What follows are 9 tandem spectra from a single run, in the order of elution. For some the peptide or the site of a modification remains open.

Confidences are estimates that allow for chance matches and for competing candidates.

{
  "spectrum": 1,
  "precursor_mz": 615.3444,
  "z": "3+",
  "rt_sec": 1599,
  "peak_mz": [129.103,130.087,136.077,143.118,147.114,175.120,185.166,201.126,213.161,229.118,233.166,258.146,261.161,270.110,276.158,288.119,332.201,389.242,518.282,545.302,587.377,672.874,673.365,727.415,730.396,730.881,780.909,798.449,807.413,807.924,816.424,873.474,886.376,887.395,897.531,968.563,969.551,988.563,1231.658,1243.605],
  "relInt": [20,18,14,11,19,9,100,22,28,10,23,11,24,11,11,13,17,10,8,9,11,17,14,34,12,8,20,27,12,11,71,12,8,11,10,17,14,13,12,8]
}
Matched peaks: 147.114 [y1] | 276.158 [y2] | 389.242 [y3] | 518.282 [y4] | 988.563 [y8] | 1231.658 [y10] | 672.874 [y11++] | 730.396 [y12++] | 780.909 [y13++] | 816.424 [y14++] | 213.161 [b2] | 129.103 [y1-H2O] | 130.087 [y1-NH3] | 258.146 [y2-H2O] | 807.413 [y14-H2O++] | 807.924 [y14-NH3++] | 185.166 [a2] | 201.126 [internal-DI-CO] | 229.118 [internal-DI] | 270.110 [internal-ATD-H2O] | 288.119 [internal-ATD]
Candidates:
  VIATDINESK(me)LQELEK	more likely than not

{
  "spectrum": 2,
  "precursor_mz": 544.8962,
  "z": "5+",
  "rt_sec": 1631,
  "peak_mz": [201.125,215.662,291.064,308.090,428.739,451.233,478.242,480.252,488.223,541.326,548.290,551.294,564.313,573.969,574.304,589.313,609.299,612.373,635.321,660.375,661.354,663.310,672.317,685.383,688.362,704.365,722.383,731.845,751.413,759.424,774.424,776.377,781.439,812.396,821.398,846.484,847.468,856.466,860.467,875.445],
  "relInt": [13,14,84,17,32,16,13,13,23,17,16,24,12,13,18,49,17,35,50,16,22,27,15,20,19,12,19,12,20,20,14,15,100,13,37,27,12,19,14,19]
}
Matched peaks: 480.252 [y4] | 551.294 [y5] | 688.362 [y6] | 573.969 [y15+++] | 541.326 [b5] | 612.373 [b6] | 201.125 [a2] | 574.304 [y15+++ isotope]
Candidates:
  IDK(me)AVAFQNPQTHVIENLHAAAYR	less likely
  ID(me)KAVAFQNPQTHVIENLHAAAYR	less likely

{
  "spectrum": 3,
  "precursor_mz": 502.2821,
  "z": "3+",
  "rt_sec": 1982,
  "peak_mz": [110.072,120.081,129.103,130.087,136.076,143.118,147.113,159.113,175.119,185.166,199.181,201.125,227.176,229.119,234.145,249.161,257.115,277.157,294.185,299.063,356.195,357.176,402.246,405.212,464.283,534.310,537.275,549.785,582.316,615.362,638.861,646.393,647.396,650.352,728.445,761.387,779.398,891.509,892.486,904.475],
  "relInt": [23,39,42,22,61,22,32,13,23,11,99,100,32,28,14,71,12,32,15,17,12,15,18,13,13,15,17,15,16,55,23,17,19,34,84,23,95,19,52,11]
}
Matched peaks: 147.113 [y1] | 582.316 [y10++] | 638.861 [y11++] | 229.119 [b2] | 904.475 [b8] | 549.785 [b10++] | 129.103 [y1-H2O] | 130.087 [y1-NH3] | 201.125 [a2] | 405.212 [internal-FK(me)D] | 110.072 [imm. H] | 120.081 [imm. F]
Candidates:
  DLLFK(me)DSAHGFLK	about even
  DLLFKD(me)SAHGFLK	less likely

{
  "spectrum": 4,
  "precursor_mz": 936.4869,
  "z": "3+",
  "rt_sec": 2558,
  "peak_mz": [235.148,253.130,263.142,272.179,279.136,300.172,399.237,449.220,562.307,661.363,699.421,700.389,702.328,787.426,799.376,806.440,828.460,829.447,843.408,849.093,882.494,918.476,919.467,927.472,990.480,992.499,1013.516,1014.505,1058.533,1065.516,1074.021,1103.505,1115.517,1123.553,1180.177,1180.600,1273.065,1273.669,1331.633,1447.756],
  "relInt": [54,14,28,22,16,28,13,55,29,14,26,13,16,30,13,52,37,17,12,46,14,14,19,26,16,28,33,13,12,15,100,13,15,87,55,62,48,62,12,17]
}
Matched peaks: 699.421 [y6] | 828.460 [y7] | 1103.505 [y9] | 806.440 [y13++] | 992.499 [y16++] | 1074.021 [y17++] | 1123.553 [y18++] | 263.142 [b2] | 449.220 [b3] | 562.307 [b4] | 661.363 [b5] | 990.480 [b15++] | 919.467 [y15-NH3++] | 1065.516 [y17-NH3++] | 235.148 [a2] | 300.172 [internal-WL] | 399.237 [internal-VWL]
Candidates:
  YVWLVYEQDRPLK(me)C(cam)DEPILSNR	less likely

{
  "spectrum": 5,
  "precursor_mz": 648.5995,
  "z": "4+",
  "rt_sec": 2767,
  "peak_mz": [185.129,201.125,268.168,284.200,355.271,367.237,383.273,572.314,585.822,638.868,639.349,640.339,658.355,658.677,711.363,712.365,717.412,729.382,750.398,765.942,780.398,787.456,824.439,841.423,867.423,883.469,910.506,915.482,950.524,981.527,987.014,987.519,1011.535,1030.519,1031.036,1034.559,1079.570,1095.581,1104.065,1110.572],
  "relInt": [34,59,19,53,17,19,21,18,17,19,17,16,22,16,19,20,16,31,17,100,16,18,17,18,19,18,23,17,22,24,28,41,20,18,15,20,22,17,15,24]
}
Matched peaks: 787.456 [y7] | 950.524 [y8] | 1079.570 [y9] | 987.014 [y17++] | 658.355 [y17+++] | 1030.519 [y18++] | 1104.065 [y19++] | 185.129 [b2] | 268.168 [b3-H2O] | 367.237 [b4-H2O] | 987.519 [y17++ isotope]
Candidates:
  AITVFSPDGHLFQVEYAQEAVK(me)K	less likely
  AITVFSPDGHLFQVEYAQE(me)AVKK	less likely

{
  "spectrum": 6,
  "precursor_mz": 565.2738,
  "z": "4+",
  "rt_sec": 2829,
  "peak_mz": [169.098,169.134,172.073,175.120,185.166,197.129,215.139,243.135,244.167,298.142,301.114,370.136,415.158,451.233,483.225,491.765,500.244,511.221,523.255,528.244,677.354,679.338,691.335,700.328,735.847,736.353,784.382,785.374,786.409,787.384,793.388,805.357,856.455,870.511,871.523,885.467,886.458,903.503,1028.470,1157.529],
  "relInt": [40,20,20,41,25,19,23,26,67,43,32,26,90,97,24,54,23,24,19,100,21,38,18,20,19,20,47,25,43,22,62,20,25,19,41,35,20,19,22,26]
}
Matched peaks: 244.167 [y2] | 1157.529 [y9] | 700.328 [y11++] | 735.847 [y12++] | 784.382 [y13++] | 523.255 [y13+++] | 172.073 [b2] | 301.114 [b3] | 415.158 [b4] | 528.244 [b5] | 691.335 [y11-H2O++] | 511.221 [b5-NH3] | 500.244 [a5] | 298.142 [internal-PAE] | 736.353 [y12++ isotope]
Candidates:
  (cam)-GGENIYPAELEDFFHTHPK	more likely than not

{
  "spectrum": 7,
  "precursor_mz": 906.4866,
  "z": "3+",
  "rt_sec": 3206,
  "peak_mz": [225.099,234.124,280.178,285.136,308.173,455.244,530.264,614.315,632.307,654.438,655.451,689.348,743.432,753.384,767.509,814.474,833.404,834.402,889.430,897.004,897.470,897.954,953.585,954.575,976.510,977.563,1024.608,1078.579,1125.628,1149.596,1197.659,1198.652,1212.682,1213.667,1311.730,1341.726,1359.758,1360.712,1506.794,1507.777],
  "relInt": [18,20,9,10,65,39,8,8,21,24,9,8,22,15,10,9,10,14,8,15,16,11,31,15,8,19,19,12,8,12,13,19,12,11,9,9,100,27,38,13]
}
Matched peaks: 654.438 [y6] | 767.509 [y7] | 953.585 [y9] | 1024.608 [y10] | 1212.682 [y12] | 1341.726 [y13] | 530.264 [b9++] | 632.307 [b11++]
Candidates:
  K(me)TFSHELSDFGLESTAGEIPVVAIR	less likely
  KTFSHE(me)LSDFGLESTAGEIPVVAIR	less likely
  KTFSHELSD(me)FGLESTAGEIPVVAIR	less likely

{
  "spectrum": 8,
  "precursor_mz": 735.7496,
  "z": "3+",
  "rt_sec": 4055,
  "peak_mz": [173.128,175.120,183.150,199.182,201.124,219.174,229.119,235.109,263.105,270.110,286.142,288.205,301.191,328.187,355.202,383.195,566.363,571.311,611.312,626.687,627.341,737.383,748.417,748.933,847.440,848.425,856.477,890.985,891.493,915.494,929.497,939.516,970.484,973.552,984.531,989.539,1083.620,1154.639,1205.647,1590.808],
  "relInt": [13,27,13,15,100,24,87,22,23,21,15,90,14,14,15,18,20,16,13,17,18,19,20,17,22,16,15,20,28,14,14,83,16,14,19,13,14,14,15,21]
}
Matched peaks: nothing assigned
Candidates: unassigned

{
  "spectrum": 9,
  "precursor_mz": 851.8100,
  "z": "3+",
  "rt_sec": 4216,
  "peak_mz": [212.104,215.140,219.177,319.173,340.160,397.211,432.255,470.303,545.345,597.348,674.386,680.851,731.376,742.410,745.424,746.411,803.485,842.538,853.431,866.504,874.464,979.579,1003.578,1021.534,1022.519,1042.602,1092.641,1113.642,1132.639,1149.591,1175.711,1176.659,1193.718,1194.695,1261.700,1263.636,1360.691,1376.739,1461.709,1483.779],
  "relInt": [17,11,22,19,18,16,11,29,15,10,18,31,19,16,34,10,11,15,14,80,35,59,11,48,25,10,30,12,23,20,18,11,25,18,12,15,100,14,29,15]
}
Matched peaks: 319.173 [y3] | 432.255 [y4] | 545.345 [y5] | 674.386 [y6] | 745.424 [y7] | 874.464 [y8] | 1021.534 [y9] | 1149.591 [y10] | 1263.636 [y11] | 1360.691 [y12] | 680.851 [y12++] | 731.376 [y13++] | 470.303 [b4] | 866.504 [b8] | 979.579 [b9] | 1193.718 [b11] | 1175.711 [b11-H2O] | 212.104 [internal-PN] | 215.140 [internal-IT] | 340.160 [internal-PNQ] | 397.211 [internal-PLAD]
Candidates:
  EK(me)VVPLADIITPNQFEAELLSGR	more likely than not
  E(me)KVVPLADIITPNQFEAELLSGR	less likely
Protein match: Pyridoxal kinase (PDXK, O00764)
Residues: 138-160

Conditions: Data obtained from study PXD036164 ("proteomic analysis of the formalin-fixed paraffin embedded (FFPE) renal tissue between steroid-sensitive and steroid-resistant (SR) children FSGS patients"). Sample origin: Homo sapiens. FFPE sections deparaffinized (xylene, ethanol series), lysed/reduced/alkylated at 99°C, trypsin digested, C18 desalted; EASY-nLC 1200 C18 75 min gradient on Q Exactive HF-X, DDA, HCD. Experimental condition: material: kidney biopsy, formalin-fixed paraffin-embedded; clinical group: focal segmental glomerulosclerosis (children). Digest: trypsin. Spectra were acquired by HCD fragmentation.